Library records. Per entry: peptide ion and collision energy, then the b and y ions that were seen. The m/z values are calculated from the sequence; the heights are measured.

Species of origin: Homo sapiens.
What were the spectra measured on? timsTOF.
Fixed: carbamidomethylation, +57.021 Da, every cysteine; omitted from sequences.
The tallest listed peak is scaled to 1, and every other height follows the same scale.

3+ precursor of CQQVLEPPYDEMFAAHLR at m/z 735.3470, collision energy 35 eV
289.096 / 0.14 <b2>
357.706 / 0.44 <y6²⁺>
417.155 / 0.58 <b3>
425.262 / 0.21 <y3>
496.299 / 0.37 <y4>
516.224 / 0.43 <b4>
567.336 / 0.19 <y5>
629.308 / 0.32 <b5>
675.319 / 0.25 <y11²⁺>
714.405 / 0.20 <y6>
723.845 / 1.00 <y12²⁺>
758.350 / 0.25 <b6>
788.367 / 0.45 <y13²⁺>
845.445 / 0.25 <y7>
855.403 / 0.14 <b7>
958.472 / 0.21 <y16²⁺>
974.488 / 0.15 <y8>
1022.501 / 0.32 <y17²⁺>
1089.515 / 0.27 <y9>
1115.519 / 0.20 <b9>
1252.578 / 0.37 <y10>
1349.631 / 0.23 <y11>
1359.589 / 0.23 <b11>
1446.683 / 0.13 <y12>

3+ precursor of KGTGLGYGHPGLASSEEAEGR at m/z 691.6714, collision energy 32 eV
389.172 / 1.00 <y7²⁺>
432.220 / 0.27 <y4>
513.262 / 0.57 <b11²⁺>
561.263 / 0.37 <y5>
569.804 / 0.73 <b12²⁺>
601.786 / 0.82 <y12²⁺>
605.322 / 0.97 <b13²⁺>
690.305 / 0.35 <y6>
692.354 / 0.97 <b15²⁺>
734.383 / 0.29 <b8>
756.876 / 0.53 <b16²⁺>
808.869 / 0.49 <y16²⁺>
864.369 / 0.36 <y8>
871.442 / 0.30 <b9>
935.406 / 0.24 <y9>
944.445 / 0.44 <y19²⁺>
972.956 / 0.62 <y20²⁺>
1048.491 / 0.16 <y10>
1105.512 / 0.29 <y11>
1202.565 / 0.21 <y12>

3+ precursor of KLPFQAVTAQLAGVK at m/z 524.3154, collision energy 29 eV
303.203 / 0.61 <y3>
307.687 / 0.27 <b5²⁺>
308.195 / 0.42 <y6²⁺>
339.239 / 0.27 <b3>
343.205 / 0.77 <b6²⁺>
343.713 / 0.73 <y7²⁺>
374.240 / 0.21 <y4>
478.782 / 0.40 <b9²⁺>
486.307 / 0.37 <b4>
487.324 / 0.60 <y5>
599.353 / 0.59 <b11²⁺>
614.366 / 1.00 <b5>
615.382 / 0.47 <y6>
685.403 / 0.85 <b6>
686.420 / 0.41 <y7>
784.472 / 0.47 <b7>
787.467 / 0.72 <y8>
885.519 / 0.41 <b8>
886.536 / 0.33 <y9>
957.573 / 0.42 <y10>
1084.615 / 0.17 <b10>

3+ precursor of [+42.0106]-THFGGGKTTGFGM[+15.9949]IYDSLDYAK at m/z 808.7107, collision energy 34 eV
218.150 / 0.82 <y2>
381.213 / 0.36 <y3>
496.240 / 1.00 <y4>
544.269 / 0.72 <y9²⁺>
609.324 / 0.60 <y5>
669.301 / 0.92 <b13²⁺>
696.356 / 0.42 <y6>
725.843 / 0.36 <b14²⁺>
807.375 / 0.22 <b15²⁺>
811.383 / 0.38 <y7>
908.404 / 0.30 <b17²⁺>
964.946 / 0.44 <b18²⁺>
974.447 / 0.60 <y8>
1087.531 / 0.31 <y9>
1103.991 / 0.64 <b20²⁺>

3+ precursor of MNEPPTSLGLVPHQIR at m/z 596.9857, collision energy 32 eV
246.091 / 0.52 <b2>
277.164 / 0.42 <y4²⁺>
288.203 / 0.27 <y2>
325.690 / 0.29 <y5²⁺>
375.133 / 0.19 <b3>
375.224 / 0.24 <y6²⁺>
416.262 / 0.25 <y3>
460.277 / 0.29 <y8²⁺>
472.186 / 0.20 <b4>
553.320 / 0.18 <y4>
560.335 / 0.18 <y10²⁺>
569.239 / 0.14 <b5>
610.859 / 0.41 <y11²⁺>
650.373 / 1.00 <y5>
659.385 / 0.47 <y12²⁺>
670.286 / 0.27 <b6>
707.912 / 0.37 <y13²⁺>
749.442 / 0.29 <y6>
757.319 / 0.21 <b7>
772.433 / 0.13 <y14²⁺>
862.526 / 0.21 <y7>
919.547 / 0.23 <y8>
927.424 / 0.09 <b9>
1119.663 / 0.09 <y10>
1220.711 / 0.20 <y11>
1317.764 / 0.16 <y12>

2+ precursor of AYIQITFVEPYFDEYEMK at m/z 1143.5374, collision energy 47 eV
407.196 / 0.42 <y3>
476.250 / 0.63 <b4>
589.334 / 1.00 <b5>
690.382 / 0.54 <b6>
837.451 / 0.43 <b7>
936.519 / 0.86 <b8>
961.397 / 0.34 <y7>
1065.562 / 0.54 <b9>
1221.513 / 0.41 <y9>

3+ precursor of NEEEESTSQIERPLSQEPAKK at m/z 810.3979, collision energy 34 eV
244.093 / 0.51 <b2>
275.208 / 0.54 <y2>
373.135 / 0.70 <b3>
443.298 / 0.77 <y4>
499.287 / 0.69 <y9²⁺>
502.178 / 0.72 <b4>
631.221 / 0.56 <b5>
641.859 / 1.00 <y11²⁺>
716.813 / 0.97 <b12²⁺>
762.431 / 0.68 <y13²⁺>
805.947 / 0.62 <y14²⁺>
819.300 / 0.71 <b7>
856.471 / 0.45 <y15²⁺>
899.987 / 0.93 <y16²⁺>
964.508 / 0.74 <y17²⁺>
997.568 / 0.57 <y9>
1029.029 / 0.41 <y18²⁺>
1093.550 / 0.76 <y19²⁺>
1147.475 / 0.24 <b10>
1158.072 / 0.24 <y20²⁺>

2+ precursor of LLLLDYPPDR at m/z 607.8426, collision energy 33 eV
227.175 / 0.74 <b2>
340.259 / 0.73 <b3>
387.199 / 0.71 <y3>
453.344 / 0.27 <b4>
484.251 / 0.49 <y4>
568.370 / 0.35 <b5>
647.315 / 0.78 <y5>
762.342 / 0.92 <y6>
875.426 / 1.00 <y7>
988.510 / 0.19 <y8>

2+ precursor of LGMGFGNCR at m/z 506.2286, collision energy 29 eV
302.153 / 0.10 <b3>
335.150 / 0.07 <y2>
359.175 / 0.13 <b4>
449.193 / 0.09 <y3>
506.214 / 0.32 <y4>
506.243 / 0.10 <b5>
653.282 / 0.51 <y5>
677.308 / 0.09 <b7>
710.304 / 1.00 <y6>
841.344 / 0.03 <y7>
898.366 / 0.32 <y8>

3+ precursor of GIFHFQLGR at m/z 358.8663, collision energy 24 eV
345.224 / 0.58 <y3>
379.209 / 1.00 <y6²⁺>
452.743 / 0.78 <y7²⁺>
473.283 / 0.29 <y4>
620.352 / 0.66 <y5>
757.410 / 0.44 <y6>

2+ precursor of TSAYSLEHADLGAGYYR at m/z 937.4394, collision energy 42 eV
558.267 / 0.86 <y4>
686.326 / 1.00 <y6>
752.346 / 0.81 <b7>
799.410 / 0.64 <y7>
914.437 / 0.28 <y8>
960.442 / 0.46 <b9>
985.474 / 0.38 <y9>
1122.533 / 0.54 <y10>
1251.575 / 0.32 <y11>
1373.633 / 0.36 <b14>